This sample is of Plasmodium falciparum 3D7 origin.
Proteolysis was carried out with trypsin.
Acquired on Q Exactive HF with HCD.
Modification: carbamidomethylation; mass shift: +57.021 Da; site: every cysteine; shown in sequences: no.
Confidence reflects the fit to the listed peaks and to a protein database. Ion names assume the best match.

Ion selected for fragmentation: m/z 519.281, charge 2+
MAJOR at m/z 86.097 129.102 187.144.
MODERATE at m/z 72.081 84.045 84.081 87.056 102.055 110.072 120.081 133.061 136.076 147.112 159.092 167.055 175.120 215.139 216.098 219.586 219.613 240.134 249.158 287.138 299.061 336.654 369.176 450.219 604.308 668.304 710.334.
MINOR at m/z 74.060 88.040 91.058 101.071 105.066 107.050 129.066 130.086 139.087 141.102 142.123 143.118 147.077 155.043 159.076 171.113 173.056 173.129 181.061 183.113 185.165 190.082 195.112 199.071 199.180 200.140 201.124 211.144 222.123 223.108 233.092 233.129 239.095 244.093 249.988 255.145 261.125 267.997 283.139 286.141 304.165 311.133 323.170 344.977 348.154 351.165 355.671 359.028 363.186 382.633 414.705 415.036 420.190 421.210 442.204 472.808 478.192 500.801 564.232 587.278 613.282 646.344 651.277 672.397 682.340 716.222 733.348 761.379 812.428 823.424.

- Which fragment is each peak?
  y(1)	147.112
y(3)	363.186
y(4)	450.219
y(5)	613.282
y(6)	710.334
y(6)^2	355.671
y(7)	823.424
b(2)	215.139
y(1)-H2O	129.102
y(1)-NH3	130.086
a(1)	74.060
a(2)	187.144
internal PYS	348.154
internal PYSTD	564.232
imm K-NH3	84.081
imm L/I	86.097
imm D	88.040
imm Y	136.076

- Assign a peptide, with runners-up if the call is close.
  TIIPYSTDK
Confidence in the match: almost certain, 99%

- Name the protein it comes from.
  Alpha/beta hydrolase (PF3D7_1306200, Q8IEQ3), residues 290 to 298.